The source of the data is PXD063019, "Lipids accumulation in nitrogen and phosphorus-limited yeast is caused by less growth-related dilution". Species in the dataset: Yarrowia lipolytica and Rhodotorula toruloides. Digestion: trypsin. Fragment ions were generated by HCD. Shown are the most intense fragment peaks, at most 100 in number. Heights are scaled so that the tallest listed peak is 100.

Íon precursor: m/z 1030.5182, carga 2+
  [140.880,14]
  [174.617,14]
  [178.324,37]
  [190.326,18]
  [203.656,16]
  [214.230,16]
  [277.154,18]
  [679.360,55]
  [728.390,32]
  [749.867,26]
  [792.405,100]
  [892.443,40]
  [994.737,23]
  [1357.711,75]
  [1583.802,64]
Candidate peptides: {"YIAEPEPEGFAKPEEVVR": "uncertain"}
Assigned peaks: 277.154 b2; 679.360 y12++; 728.390 y6; 792.405 y14++; 892.443 y16++; 1357.711 y12; 1583.802 y14